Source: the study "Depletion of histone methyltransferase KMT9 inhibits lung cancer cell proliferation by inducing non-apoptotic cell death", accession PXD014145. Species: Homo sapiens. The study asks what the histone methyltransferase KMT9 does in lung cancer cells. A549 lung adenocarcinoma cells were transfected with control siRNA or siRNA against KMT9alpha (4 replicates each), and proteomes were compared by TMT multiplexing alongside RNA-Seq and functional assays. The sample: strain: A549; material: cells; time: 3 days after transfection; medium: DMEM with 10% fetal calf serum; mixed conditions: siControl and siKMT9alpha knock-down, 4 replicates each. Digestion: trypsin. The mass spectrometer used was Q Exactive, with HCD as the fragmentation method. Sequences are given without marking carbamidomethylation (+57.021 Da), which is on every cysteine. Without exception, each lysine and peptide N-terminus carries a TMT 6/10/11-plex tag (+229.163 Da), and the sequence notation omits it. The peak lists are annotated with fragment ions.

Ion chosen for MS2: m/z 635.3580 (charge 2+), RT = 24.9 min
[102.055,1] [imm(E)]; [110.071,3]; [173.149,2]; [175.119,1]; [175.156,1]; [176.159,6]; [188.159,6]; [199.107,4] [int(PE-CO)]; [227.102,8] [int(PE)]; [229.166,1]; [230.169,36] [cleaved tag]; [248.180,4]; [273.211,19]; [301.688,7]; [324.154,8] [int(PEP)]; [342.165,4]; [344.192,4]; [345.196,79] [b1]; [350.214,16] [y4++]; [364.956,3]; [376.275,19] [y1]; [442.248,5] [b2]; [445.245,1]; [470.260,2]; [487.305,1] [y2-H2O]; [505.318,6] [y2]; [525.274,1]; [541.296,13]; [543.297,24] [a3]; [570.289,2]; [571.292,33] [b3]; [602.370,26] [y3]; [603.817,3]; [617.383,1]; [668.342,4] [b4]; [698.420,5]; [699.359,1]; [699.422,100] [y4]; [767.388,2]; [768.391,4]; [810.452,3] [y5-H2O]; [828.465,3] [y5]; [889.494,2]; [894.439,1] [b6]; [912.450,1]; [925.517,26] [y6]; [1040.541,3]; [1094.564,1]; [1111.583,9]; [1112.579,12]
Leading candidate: DPEPPEK [confident, 99%]
Formula: C51[13C]8H94N10[15N]2O18
Theoretical neutral mass: 1268.7018 Da
Precursor error: -0.3 ppm
Explained intensity: 76%
Backbone bonds with an ion: 6 of 6
Source protein: Exosome complex component 10 (EXOSC10, Q01780)
Residues: 807-813
Species: Homo sapiens
Measured neutral mass: 1268.701 Da
Order not shown by the fragments: none